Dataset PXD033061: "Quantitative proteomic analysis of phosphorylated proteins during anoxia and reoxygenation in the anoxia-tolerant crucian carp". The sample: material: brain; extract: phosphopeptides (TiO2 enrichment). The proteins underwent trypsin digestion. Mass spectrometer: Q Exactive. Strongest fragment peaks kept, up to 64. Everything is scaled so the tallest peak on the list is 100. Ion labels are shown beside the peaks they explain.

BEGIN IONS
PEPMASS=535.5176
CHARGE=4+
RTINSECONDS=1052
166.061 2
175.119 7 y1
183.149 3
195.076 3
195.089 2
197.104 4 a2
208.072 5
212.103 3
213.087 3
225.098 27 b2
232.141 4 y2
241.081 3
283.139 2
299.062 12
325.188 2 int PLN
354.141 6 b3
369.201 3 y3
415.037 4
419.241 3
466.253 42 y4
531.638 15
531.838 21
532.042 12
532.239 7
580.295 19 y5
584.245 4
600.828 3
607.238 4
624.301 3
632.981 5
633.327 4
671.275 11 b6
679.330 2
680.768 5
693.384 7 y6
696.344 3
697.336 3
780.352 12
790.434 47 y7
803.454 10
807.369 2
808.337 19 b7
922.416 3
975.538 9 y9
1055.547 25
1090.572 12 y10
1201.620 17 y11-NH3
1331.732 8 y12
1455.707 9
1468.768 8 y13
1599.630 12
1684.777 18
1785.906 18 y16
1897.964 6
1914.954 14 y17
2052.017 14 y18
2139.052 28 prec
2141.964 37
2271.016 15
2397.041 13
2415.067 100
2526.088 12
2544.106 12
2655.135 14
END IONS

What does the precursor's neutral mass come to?
Neutral mass = 4 × (m/z − 1.00728) = 2138.041 Da.

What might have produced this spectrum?
SHEGPYHIQN(deam)GKPLNPHGR (very high, 98%)

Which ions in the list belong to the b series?
b2, b3, b6 and b7.

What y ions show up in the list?
y1, y2, y3, y4, y5, y6, y7, y9, y10, y12, y13, y16, y17 and y18.

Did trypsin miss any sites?
There are none.

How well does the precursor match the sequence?
The error is +0.3 ppm, given a calculated m/z of 535.5174.